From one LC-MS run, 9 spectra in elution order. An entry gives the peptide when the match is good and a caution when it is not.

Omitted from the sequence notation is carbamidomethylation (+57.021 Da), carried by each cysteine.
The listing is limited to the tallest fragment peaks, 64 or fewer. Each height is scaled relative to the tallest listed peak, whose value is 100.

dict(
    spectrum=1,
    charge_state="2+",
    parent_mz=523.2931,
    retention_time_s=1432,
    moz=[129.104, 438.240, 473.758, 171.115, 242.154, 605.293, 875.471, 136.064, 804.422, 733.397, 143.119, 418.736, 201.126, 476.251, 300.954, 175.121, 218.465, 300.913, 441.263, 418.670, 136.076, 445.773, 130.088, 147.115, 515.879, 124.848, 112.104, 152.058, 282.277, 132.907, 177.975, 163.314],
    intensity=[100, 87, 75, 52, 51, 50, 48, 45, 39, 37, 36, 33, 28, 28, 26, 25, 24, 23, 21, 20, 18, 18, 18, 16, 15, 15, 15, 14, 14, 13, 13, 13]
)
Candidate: VAAAKEEATR
Estimated confidence: 99%
Assigned peaks:
m/z 143.119: a2
m/z 171.115: b2
m/z 175.121: y1
m/z 242.154: b3
m/z 438.240: y8++
m/z 473.758: y9++
m/z 476.251: y4
m/z 605.293: y5
m/z 733.397: y6
m/z 804.422: y7
m/z 875.471: y8

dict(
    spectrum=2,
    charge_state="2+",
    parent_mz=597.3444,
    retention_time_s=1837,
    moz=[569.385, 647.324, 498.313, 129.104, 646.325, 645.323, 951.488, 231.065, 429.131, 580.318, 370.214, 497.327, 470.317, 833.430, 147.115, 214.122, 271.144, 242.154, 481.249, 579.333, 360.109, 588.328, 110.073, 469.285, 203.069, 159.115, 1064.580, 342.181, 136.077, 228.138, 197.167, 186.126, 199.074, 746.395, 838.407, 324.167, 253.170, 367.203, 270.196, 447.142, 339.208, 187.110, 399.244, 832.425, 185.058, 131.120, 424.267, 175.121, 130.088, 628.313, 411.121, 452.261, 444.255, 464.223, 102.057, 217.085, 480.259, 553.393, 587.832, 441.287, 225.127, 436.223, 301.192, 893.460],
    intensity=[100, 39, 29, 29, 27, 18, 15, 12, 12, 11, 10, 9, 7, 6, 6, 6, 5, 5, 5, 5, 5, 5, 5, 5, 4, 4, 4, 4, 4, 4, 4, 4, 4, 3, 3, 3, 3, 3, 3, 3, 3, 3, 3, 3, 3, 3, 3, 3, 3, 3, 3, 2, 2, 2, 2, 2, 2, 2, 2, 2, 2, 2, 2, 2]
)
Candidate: KILEDKFGDK with an M+1 precursor
Estimated confidence: 55%
Could also be: anything else, probability 45%
Assigned peaks:
m/z 130.088: y1-NH3
m/z 147.115: y1
m/z 587.832: precursor-H2O++
m/z 588.328: precursor-NH3++
m/z 838.407: y7
m/z 951.488: y8
m/z 1064.580: y9

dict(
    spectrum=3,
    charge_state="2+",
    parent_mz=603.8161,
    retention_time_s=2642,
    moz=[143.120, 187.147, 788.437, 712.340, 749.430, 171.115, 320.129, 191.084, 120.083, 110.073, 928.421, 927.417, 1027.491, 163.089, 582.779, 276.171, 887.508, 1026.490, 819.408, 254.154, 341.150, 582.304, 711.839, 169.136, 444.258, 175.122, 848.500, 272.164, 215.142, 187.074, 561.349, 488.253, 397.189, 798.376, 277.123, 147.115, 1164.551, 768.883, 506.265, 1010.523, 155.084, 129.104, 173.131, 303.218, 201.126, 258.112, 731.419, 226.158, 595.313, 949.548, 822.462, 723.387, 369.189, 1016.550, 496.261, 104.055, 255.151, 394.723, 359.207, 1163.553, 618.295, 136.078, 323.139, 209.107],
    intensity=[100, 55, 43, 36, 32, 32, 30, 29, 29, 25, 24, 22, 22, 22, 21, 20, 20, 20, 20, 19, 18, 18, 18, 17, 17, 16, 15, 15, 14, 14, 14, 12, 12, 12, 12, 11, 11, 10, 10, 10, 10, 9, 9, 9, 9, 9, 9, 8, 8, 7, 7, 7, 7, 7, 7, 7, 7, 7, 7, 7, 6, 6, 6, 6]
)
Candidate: [+43.0058]-FEVGEGIEKR
Estimated confidence: 85%
Could also be: anything else, probability 15%
Assigned peaks:
m/z 120.083: immonium F
m/z 163.089: a1
m/z 175.122: y1
m/z 191.084: b1
m/z 303.218: y2
m/z 320.129: b2
m/z 394.723: y7++
m/z 444.258: y8++
m/z 731.419: y6
m/z 788.437: y7
m/z 887.508: y8
m/z 1016.550: y9

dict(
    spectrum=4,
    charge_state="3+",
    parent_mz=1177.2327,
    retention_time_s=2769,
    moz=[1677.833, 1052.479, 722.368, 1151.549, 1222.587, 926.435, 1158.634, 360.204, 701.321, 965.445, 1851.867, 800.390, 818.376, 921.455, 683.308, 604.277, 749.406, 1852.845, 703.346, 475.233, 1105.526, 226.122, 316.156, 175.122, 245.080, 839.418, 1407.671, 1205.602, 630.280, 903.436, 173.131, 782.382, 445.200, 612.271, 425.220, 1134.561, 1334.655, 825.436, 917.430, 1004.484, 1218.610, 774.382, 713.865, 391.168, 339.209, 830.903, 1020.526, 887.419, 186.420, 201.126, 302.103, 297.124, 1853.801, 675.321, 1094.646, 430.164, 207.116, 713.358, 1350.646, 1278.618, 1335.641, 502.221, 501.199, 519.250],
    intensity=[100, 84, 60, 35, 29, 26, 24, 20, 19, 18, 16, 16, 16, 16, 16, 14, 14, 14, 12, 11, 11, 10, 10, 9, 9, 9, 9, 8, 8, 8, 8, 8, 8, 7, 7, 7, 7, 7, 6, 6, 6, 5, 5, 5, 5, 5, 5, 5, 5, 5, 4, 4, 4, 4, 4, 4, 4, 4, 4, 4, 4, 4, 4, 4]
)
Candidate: DVFVHFSAIQSDGFKSLDEGQAVSFDVEDGQR
Estimated confidence: 90%
Assigned peaks:
m/z 175.122: y1
m/z 302.103: internal DEG
m/z 316.156: internal SLD
m/z 360.204: y3
m/z 430.164: internal DEGQ
m/z 445.200: internal SLDE
m/z 475.233: y4
m/z 604.277: y5
m/z 703.346: y6
m/z 818.376: y7
m/z 917.430: y17-H2O++
m/z 926.435: y17++
m/z 965.445: y8
m/z 1052.479: y9
m/z 1151.549: y10
m/z 1222.587: y11
m/z 1350.646: y12
m/z 1407.671: y13
m/z 1851.867: y17

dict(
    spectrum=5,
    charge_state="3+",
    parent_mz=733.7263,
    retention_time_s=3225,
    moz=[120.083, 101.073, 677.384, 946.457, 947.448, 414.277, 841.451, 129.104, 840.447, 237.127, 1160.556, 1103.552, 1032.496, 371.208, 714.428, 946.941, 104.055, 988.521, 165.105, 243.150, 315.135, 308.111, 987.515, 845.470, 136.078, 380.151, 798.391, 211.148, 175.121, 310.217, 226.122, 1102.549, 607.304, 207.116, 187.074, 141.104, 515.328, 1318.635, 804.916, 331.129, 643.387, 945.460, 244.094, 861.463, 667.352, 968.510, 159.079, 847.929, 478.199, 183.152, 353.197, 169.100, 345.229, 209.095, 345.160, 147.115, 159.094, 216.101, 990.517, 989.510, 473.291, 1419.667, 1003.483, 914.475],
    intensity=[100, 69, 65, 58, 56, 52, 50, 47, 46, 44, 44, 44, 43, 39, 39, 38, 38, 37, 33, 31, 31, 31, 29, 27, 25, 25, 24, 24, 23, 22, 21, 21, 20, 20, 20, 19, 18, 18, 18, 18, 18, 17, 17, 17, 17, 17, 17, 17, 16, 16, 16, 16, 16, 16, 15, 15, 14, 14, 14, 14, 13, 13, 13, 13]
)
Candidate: NKQPIVVTGWEPHWMFTK with an M+1 precursor
Estimated confidence: 70%
Could also be: anything else, probability 30%
Assigned peaks:
m/z 101.073: immonium Q
m/z 104.055: immonium M
m/z 120.083: immonium F
m/z 129.104: y1-H2O
m/z 147.115: y1
m/z 159.094: immonium W
m/z 226.122: b2-NH3
m/z 243.150: b2
m/z 353.197: b3-H2O
m/z 371.208: b3
m/z 914.475: y15++
m/z 946.457: y7
m/z 1318.635: y10
m/z 1419.667: y11

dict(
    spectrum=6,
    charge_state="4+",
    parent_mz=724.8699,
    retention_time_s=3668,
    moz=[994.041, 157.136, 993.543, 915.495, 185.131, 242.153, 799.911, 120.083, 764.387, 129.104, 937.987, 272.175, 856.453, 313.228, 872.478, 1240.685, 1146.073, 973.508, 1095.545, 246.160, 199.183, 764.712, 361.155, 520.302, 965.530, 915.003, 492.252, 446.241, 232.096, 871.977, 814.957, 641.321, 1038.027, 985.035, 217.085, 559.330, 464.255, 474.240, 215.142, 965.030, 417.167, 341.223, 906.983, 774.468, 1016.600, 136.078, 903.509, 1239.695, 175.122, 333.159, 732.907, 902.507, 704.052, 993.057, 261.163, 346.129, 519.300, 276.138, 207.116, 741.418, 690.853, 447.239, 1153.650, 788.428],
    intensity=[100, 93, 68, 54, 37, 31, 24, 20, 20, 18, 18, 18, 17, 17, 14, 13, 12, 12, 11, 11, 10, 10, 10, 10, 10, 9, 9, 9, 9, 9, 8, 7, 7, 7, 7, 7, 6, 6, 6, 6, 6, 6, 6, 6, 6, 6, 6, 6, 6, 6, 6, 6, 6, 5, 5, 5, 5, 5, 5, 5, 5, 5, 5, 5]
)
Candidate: SGSFLITDEAYLAFVHETERDIEPR with an M+1 precursor
Estimated confidence: 99%
Assigned peaks:
m/z 120.083: immonium F
m/z 136.078: immonium Y
m/z 175.122: y1
m/z 232.096: b3
m/z 272.175: y2
m/z 346.129: internal TDE
m/z 361.155: b4-H2O
m/z 417.167: internal TDEA
m/z 464.255: a5
m/z 474.240: b5-H2O
m/z 492.252: b5
m/z 641.321: y10++
m/z 690.853: y11++
m/z 764.387: y12++
m/z 799.911: y13++
m/z 856.453: y14++
m/z 937.987: y15++
m/z 973.508: y16++
m/z 1038.027: y17++
m/z 1095.545: y18++
m/z 1146.073: y19++

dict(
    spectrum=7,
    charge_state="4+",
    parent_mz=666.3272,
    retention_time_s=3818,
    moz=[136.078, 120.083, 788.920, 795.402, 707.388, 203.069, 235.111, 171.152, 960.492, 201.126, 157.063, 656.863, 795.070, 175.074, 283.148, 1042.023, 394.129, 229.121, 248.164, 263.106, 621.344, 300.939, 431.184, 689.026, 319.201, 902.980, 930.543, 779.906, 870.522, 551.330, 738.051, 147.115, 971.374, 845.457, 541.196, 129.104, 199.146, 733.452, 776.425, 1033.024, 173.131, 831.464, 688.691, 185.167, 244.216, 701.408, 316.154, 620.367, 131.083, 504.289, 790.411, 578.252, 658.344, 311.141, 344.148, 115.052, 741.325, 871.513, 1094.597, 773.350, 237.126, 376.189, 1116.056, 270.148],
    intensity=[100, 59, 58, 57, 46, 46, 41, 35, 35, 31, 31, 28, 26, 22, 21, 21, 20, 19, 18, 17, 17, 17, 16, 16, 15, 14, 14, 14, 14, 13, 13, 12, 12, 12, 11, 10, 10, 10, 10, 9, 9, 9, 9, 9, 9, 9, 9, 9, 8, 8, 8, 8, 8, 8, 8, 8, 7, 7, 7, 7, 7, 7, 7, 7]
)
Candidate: SDLDFYDDIYTAFSHHLTSIATK with an M+2 precursor
Estimated confidence: 99%
Assigned peaks:
m/z 120.083: immonium F
m/z 129.104: y1-H2O
m/z 136.078: immonium Y
m/z 147.115: y1
m/z 173.131: internal SI-CO
m/z 175.074: a2
m/z 201.126: internal SI
m/z 203.069: b2
m/z 229.121: internal DL
m/z 235.111: internal FS
m/z 248.164: y2
m/z 263.106: internal DF
m/z 283.148: internal FY-CO
m/z 311.141: internal FY
m/z 316.154: b3
m/z 319.201: y3
m/z 344.148: internal DLD
m/z 376.189: internal LDF
m/z 394.129: internal YDD
m/z 431.184: b4
m/z 504.289: y9++
m/z 541.196: internal DFYD
m/z 578.252: b5
m/z 620.367: y6
m/z 621.344: y11++
m/z 656.863: y12++
m/z 707.388: y13++
m/z 733.452: y7
m/z 741.325: b6
m/z 779.906: y14-H2O++
m/z 788.920: y14++
m/z 845.457: y15++
m/z 870.522: y8
m/z 902.980: y16++
m/z 960.492: y17++
m/z 971.374: b8
m/z 1033.024: y18-H2O++
m/z 1042.023: y18++
m/z 1094.597: y10

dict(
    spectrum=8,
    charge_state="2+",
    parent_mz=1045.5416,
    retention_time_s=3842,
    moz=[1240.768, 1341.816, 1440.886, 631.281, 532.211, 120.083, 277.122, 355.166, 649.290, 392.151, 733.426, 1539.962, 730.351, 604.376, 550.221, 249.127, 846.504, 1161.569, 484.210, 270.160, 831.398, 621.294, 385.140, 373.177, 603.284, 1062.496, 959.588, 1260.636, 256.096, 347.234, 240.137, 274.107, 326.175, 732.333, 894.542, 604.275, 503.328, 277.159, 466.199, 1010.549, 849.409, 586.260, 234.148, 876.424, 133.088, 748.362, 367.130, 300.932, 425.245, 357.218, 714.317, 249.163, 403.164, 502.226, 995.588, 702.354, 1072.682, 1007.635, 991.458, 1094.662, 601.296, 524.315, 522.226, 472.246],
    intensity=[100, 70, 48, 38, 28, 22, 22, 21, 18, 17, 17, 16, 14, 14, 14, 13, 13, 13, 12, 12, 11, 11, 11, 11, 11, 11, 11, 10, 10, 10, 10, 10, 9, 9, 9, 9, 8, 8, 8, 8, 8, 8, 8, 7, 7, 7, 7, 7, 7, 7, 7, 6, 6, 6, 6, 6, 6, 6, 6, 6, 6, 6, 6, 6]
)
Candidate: KEFGTANQVSPSLFSFNSK with an M+2 precursor
Estimated confidence: 50%
Could also be: anything else, probability 50%
Assigned peaks:
m/z 120.083: immonium F
m/z 234.148: y2
m/z 240.137: b2-H2O
m/z 730.351: b7-H2O
m/z 748.362: b7
m/z 876.424: b8

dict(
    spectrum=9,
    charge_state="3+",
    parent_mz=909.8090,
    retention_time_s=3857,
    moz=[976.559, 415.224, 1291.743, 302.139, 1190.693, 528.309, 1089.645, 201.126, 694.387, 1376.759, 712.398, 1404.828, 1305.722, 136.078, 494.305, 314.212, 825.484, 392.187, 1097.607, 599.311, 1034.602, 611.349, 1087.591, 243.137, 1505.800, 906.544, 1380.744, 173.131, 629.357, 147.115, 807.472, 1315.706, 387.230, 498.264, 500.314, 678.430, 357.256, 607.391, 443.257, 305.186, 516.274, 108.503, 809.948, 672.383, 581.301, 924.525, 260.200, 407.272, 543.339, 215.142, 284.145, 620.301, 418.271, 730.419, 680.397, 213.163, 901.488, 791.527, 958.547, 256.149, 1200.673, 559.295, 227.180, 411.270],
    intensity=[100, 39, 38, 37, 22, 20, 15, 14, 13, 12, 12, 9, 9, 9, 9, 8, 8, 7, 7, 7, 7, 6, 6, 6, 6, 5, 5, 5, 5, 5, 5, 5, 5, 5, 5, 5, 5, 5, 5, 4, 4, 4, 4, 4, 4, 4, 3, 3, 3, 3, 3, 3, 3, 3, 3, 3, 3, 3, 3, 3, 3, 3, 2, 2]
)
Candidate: AIQGNMDPAYLTAPWPVLEQELNR with an M+1 precursor
Estimated confidence: 35%
Could also be: anything else, probability 65%
Assigned peaks:
m/z 136.078: immonium Y
m/z 901.488: y7
m/z 1097.607: y9
m/z 1380.744: y11

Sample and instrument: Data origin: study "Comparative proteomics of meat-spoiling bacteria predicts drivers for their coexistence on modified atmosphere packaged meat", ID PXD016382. Cleavage enzyme: trypsin. Spectra were acquired by HCD fragmentation; the instrument was Q Exactive HF-X.